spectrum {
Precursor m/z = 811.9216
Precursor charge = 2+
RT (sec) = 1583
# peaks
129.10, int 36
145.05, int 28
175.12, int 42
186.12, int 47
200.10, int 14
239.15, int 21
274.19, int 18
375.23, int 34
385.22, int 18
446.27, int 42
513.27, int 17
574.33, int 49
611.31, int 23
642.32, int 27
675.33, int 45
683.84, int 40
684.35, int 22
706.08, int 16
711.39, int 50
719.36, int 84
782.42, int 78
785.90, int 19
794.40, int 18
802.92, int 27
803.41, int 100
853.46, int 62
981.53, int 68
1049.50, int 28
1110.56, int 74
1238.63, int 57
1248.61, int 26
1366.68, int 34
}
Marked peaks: y1 175.12, y3 375.23, y4 446.27, y5 574.33, y6 711.39, y7 782.42, y8 853.46, y9 981.53, y10 1110.56, y11 1238.63, y12 1366.68, y12^2+ 683.84, y13^2+ 719.36, b2 186.12, b4 385.22, b5 513.27, b6 642.32, b10 1049.50, b12 1248.61, y11-NH3^2+ 611.31, y12-NH3^2+ 675.33, b3-H2O 239.15, p-H2O^2+ 802.92, p-NH3^2+ 803.41, internal AQ 200.10
Leading candidate: GKAQQEQAAHQASLR (prob. 99%)
PTMs: none; Elemental formula: C66H111N25O23; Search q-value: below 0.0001; Neutral mass: 1621.829 Da; Residues the ladder does not order: G1-K2, S13-L14

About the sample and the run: Organisms in this study: Homo sapiens and Mus musculus. The protein sample was treated with trypsin for digestion. Mass spectrometer used: Q Exactive.